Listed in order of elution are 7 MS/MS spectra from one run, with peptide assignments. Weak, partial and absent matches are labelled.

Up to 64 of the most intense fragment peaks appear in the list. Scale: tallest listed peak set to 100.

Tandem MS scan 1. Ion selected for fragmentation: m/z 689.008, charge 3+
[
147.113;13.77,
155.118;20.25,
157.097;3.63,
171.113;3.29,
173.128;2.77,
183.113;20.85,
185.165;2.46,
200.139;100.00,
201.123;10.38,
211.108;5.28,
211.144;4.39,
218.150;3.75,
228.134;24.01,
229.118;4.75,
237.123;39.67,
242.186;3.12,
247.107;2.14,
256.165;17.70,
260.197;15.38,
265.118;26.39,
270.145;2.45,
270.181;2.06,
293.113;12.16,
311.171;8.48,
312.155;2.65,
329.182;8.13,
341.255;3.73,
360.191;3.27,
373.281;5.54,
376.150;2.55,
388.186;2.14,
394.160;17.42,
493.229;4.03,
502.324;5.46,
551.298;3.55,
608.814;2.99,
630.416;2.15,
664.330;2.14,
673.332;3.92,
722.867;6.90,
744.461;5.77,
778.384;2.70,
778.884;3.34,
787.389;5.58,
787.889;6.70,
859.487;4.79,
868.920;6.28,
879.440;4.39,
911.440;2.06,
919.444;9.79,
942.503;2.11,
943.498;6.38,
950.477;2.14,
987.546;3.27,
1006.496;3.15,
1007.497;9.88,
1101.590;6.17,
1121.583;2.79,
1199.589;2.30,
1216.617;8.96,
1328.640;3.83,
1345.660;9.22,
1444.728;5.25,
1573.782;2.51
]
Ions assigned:
  147.11 y1 +K
  260.20 y2 +L
  373.28 y3 +I
  502.32 y4 +E
  630.42 y5 +K
  744.46 y6 +N
  859.49 y7 +D
  987.55 y8 +Q
  1101.59 y9 +N
  551.30 y9^2+
  1216.62 y10 +D
  608.81 y10^2+
  1345.66 y11 +E
  673.33 y11^2+
  1444.73 y12 +V
  722.87 y12^2+
  1573.78 y13 +E
  787.39 y13^2+
  868.92 y14^2+ +Y
  919.44 y15^2+ +T
  228.13 b2 +NI
  329.18 b3 +T
  242.19 y2-H2O
  1199.59 y10-NH3
  1328.64 y11-NH3
  664.33 y11-H2O^2+
  778.38 y13-H2O^2+
  211.11 b2-NH3
  311.17 b3-H2O
  312.16 b3-NH3
  200.14 a2
  201.12 int. EV-CO
  229.12 int. EV
  237.12 int. TY-CO
  247.11 int. TY-H2O
  265.12 int. TY
  293.11 int. YE
  376.15 int. TYE-H2O
  394.16 int. TYE
  493.23 int. TYEV
  778.88 y13-H2O^2+ iso1
  787.89 y13^2+ iso1
ID: NITYEVEDNQDNKEILK, probability 99%
Chemical formula: C88H141N23O34
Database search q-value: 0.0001
Residues the ladder does not order: N1-I2

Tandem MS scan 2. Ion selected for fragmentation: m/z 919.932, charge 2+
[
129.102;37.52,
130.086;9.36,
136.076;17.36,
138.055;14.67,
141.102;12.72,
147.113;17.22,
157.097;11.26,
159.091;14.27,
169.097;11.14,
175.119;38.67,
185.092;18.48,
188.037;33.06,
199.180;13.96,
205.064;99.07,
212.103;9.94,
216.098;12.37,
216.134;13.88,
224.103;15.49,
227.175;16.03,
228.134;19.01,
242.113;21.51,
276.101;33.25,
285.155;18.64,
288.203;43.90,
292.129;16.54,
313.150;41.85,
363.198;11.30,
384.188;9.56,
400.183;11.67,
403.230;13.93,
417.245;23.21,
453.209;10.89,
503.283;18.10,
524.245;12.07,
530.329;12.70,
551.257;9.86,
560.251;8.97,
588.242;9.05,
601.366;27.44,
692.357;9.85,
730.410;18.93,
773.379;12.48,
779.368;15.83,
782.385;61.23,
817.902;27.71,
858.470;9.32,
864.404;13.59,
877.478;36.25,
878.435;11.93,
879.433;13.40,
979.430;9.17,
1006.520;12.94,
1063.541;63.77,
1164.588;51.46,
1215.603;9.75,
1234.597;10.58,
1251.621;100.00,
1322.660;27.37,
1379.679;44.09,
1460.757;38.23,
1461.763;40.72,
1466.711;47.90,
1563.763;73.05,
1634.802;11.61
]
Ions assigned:
  175.12 y1 +R
  288.20 y2 +L
  417.25 y3 +E
  530.33 y4 +L
  601.37 y5 +A
  730.41 y6 +E
  877.48 y7 +F
  1006.52 y8 +E
  1063.54 y9 +G
  1164.59 y10 +T
  1251.62 y11 +S
  1322.66 y12 +A
  1379.68 y13 +G
  1466.71 y14 +S
  1563.76 y15 +P
  782.39 y15^2+
  1634.80 y16 +A
  817.90 y16^2+
  205.06 b2 +GM[Oxidation]
  276.10 b3 +A
  588.24 b7
  1234.60 y11-NH3
  773.38 y15-H2O^2+
  212.10 b3-CH4SO
  453.21 b6-CH4SO
  524.25 b7-CH4SO
  560.25 a7
  141.10 int. AP-CO
  157.10 int. PS-CO
  169.10 int. AP
  185.09 int. PS
  216.10 int. SGA
  224.10 int. PSG-H2O
  242.11 int. PSG
  313.15 int. APSG
  400.18 int. PSGAS
ID: GM[Oxidation]APSGASTGEFEALELR, probability 99%
Chemical formula: C77H123N21O29S
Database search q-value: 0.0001
Residues the ladder does not order: G1-M2

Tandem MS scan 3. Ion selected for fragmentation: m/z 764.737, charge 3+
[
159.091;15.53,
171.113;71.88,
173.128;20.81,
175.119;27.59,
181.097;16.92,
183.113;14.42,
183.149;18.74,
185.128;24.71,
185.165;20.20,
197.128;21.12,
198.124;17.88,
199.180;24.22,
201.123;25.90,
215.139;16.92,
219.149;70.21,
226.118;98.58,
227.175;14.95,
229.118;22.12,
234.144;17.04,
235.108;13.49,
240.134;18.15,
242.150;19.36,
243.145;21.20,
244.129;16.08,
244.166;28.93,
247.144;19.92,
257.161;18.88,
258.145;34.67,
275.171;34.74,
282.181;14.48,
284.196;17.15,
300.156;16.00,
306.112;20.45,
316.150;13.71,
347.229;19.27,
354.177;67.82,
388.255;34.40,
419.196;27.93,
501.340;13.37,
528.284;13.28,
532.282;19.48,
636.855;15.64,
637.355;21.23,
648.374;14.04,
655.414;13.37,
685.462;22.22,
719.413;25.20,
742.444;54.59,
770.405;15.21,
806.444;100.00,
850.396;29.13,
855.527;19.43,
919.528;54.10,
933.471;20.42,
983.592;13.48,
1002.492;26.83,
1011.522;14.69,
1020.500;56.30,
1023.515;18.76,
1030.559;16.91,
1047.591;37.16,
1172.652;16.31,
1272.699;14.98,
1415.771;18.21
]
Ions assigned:
  275.17 y2 +QK
  388.26 y3 +L
  501.34 y4 +I
  648.37 y5 +M[Oxidation]
  719.41 y6 +A
  806.44 y7 +S
  919.53 y8 +I
  1047.59 y9 +Q
  1272.70 y11 +PQ
  636.86 y11^2+
  171.11 b2 +VA
  284.20 b3 +I
  770.41 b7
  933.47 b8 +Y
  1020.50 b9 +S
  257.16 y2-H2O
  258.15 y2-NH3
  655.41 y6-CH4SO
  742.44 y7-CH4SO
  855.53 y8-CH4SO
  983.59 y9-CH4SO
  1030.56 y9-NH3
  1002.49 b9-H2O
  300.16 int. AID
  306.11 int. SAM[Oxidation]
  354.18 int. PQQ
  419.20 int. ISAM[Oxidation]
  637.36 y11^2+ iso1
ID: VAIDDKQYSPQQISAM[Oxidation]ILQK, probability 99%
Chemical formula: C100H166N26O33S
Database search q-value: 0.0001
Residues the ladder does not order: V1-A2, D4-Q7, P10-Q11, Q19-K20

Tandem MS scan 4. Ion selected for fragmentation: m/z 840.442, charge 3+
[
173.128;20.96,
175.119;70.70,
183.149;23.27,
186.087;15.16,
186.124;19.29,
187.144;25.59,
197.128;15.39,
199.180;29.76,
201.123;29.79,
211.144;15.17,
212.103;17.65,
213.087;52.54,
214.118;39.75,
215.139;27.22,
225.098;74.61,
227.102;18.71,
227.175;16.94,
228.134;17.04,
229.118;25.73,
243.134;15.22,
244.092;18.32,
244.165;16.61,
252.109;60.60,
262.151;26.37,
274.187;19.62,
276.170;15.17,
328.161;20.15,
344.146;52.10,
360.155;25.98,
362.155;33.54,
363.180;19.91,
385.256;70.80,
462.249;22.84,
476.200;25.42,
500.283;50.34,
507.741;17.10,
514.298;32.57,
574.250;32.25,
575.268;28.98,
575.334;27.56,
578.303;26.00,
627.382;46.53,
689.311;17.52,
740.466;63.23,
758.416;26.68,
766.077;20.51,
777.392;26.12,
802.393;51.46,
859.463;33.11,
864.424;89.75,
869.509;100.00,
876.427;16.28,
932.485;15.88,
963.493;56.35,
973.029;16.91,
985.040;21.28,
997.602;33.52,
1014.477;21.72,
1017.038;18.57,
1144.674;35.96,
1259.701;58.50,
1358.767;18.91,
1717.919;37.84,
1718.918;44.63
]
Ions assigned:
  175.12 y1 +R
  385.26 y3 +PL
  514.30 y4 +E
  627.38 y5 +I
  740.47 y6 +I
  869.51 y7 +E
  997.60 y8 +K
  1144.67 y9 +F
  1259.70 y10 +D
  1358.77 y11 +V
  1717.92 y14 +PDF
  859.46 y14^2+
  973.03 y17^2+ +GGL
  225.10 b2 +SH
  362.16 b3 +H
  476.20 b4 +N
  575.27 b5 +V
  689.31 b7 +GG
  802.39 b8 +L
  1014.48 b10 +PD
  507.74 b10^2+
  344.15 b3-H2O
  183.15 int. LP-CO
  186.12 int. NV-CO
  199.18 int. II-CO
  211.14 int. LP
  213.09 int. PD
  214.12 int. NV
  215.14 int. EI-CO
  227.10 int. EP
  227.18 int. II
  228.13 int. GGL
  243.13 int. EI
  252.11 int. HN
  276.17 int. FK
  328.16 int. NVGG
  360.16 int. PDF
  574.25 int. PDFVD
  1718.92 y14 iso1
ID: SHHNVGGLPDFVDFKEIIEPLR, probability 99%
Chemical formula: C115H175N31O33
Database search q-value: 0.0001
Residues the ladder does not order: S1-H2, P9-D10, P20-L21

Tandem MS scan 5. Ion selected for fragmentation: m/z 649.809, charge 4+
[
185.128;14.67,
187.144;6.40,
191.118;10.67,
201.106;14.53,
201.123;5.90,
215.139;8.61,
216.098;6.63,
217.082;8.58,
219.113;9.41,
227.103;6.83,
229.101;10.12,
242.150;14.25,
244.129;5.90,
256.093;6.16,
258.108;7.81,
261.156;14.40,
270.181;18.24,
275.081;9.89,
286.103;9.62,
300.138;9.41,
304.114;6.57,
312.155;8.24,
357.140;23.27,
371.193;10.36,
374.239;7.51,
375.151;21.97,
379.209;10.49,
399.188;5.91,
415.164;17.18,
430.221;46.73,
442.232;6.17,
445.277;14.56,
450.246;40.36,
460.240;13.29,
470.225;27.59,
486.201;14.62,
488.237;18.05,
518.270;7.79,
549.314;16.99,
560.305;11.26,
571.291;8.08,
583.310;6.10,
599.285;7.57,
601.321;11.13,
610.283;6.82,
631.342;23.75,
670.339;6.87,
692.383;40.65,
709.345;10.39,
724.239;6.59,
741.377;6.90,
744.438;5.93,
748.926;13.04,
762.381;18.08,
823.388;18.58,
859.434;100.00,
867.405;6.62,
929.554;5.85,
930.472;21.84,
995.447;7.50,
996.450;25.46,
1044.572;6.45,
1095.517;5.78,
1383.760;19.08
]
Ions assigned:
  261.16 y2 +NK
  374.24 y3 +L
  445.28 y4 +A
  560.31 y5 +D
  631.34 y6 +A
  762.38 y7 +M
  859.43 y8 +P
  430.22 y8^2+
  930.47 y9 +A
  375.15 b4
  488.24 b5 +I
  601.32 b6 +I
  244.13 y2-NH3
  256.09 b3-H2O
  357.14 b4-H2O
  470.23 b5-H2O
  583.31 b6-H2O
  670.34 b7-H2O
  741.38 b8-H2O
  460.24 a5
  185.13 int. LA
  187.14 int. TI-CO
  201.11 int. PM-CO
  201.12 int. IS
  215.14 int. TI
  216.10 int. TN
  217.08 int. DT
  229.10 int. PM
  258.11 int. ADA
  275.08 int. NC[Carbamidomethyl]
  286.10 int. SDT-H2O
  300.14 int. APM
  304.11 int. SDT
  371.19 int. ADAL
  415.16 int. PMAD
  486.20 int. PMADA
  599.29 int. PMADAL
ID: ASDTIISAASC[Carbamidomethyl]TTNC[Carbamidomethyl]LAPMADALNK, probability 90%
Chemical formula: C105H178N30O40S3
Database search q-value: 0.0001
Residues the ladder does not order: A1-T4, S7-L16, N24-K25

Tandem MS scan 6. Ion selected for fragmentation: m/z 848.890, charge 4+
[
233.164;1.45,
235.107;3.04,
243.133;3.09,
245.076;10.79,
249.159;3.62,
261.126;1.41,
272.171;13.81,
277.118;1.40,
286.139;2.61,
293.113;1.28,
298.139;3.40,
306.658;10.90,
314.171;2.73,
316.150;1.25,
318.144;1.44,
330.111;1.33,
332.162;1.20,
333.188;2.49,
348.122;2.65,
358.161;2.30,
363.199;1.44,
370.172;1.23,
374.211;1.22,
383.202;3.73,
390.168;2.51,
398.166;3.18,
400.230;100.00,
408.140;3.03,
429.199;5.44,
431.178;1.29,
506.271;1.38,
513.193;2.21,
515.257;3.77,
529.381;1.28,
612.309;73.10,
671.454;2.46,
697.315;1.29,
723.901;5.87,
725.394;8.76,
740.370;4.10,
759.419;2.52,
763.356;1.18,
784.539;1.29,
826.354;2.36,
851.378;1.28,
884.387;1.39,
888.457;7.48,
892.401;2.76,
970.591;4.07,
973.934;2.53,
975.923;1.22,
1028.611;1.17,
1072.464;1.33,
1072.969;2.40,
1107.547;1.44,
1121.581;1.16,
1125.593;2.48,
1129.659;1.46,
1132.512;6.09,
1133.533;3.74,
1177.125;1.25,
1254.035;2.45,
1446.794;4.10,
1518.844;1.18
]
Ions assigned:
  400.23 y3 +PQR
  515.26 y4 +D
  612.31 y5 +P
  306.66 y5^2+
  725.39 y6 +I
  363.20 y6^2+
  888.46 y7 +Y
  314.17 b3 +ALE
  429.20 b4 +D
  697.32 b7 +PNG
  826.35 b8 +E
  851.38 b15^2+
  383.20 y3-NH3
  975.92 y16-NH3^2+
  1072.46 b19-H2O^2+
  1072.97 b19-NH3^2+
  243.13 int. LE
  245.08 int. ED
  261.13 int. IM[Oxidation]
  293.11 int. EY
  298.14 int. DTV-H2O
  316.15 int. DTV
  330.11 int. MDT-H2O
  348.12 int. MDT
  358.16 int. LED
  390.17 int. IM[Oxidation]E
  398.17 int. PNGE
  408.14 int. DEY
  431.18 int. DTVD
ID: ALEDPNGEWGDKIM[Oxidation]ELMDTVDEYIPDPQR, probability 75% or ALEDPNGEWGDKIMELM[Oxidation]DTVDEYIPDPQR, probability 15%
Same sequence; the site is what is uncertain.

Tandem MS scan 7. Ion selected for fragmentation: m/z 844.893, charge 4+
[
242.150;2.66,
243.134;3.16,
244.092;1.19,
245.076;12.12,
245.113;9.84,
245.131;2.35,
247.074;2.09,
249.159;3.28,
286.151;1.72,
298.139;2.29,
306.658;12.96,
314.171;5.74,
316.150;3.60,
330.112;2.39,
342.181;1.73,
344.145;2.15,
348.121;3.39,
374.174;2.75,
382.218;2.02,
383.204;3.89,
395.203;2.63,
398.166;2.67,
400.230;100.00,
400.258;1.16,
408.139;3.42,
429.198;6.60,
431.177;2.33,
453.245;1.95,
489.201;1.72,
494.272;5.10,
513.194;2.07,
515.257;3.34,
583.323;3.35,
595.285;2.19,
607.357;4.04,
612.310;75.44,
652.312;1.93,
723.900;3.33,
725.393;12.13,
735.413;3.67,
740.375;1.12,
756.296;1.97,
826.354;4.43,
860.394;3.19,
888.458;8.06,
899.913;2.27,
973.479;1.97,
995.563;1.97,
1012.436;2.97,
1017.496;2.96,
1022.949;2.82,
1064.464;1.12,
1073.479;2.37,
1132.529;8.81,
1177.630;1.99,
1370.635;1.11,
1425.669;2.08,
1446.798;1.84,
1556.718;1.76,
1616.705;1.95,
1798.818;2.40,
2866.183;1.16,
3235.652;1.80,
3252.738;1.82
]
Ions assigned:
  400.23 y3 +PQR
  515.26 y4 +D
  612.31 y5 +P
  306.66 y5^2+
  725.39 y6 +I
  888.46 y7 +Y
  1017.50 y8 +E
  1132.53 y9 +D
  314.17 b3 +ALE
  429.20 b4 +D
  826.35 b8
  1012.44 b9 +W
  1425.67 b13
  1556.72 b14 +M
  1798.82 b16 +EL
  899.91 b16^2+
  1022.95 b18^2+ +MD
  1073.48 b19^2+ +T
  286.15 y2-NH3
  382.22 y3-H2O
  383.20 y3-NH3
  595.29 y5-NH3
  1064.46 b19-H2O^2+
  243.13 int. LE
  245.08 int. ED
  245.13 int. IM
  247.07 int. MD
  298.14 int. DTV-H2O
  316.15 int. DTV
  330.11 int. MDT-H2O
  344.15 int. VDE
  348.12 int. MDT
  374.17 int. IME
  398.17 int. PNGE
  408.14 int. DEY
  431.18 int. DTVD
  489.20 int. ELMD
ID: ALEDPNGEWGDKIMELMDTVDEYIPDPQR, probability 99%
Chemical formula: C146H222N36O52S2
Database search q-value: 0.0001
Residues the ladder does not order: A1-E3, P5-E8, G10-I13, E15-L16, M17-D18, P27-R29

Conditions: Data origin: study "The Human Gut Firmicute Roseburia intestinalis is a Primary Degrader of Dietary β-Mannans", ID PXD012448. Source species: Roseburia intestinalis L1-82. Conditions of this sample: strain: L1-82; genome: PRJNA30005; medium: YCFA with 0.5% glucose; time: mid-exponential phase. Protease for the digest: trypsin. Data were collected with HCD fragmentation on Q Exactive.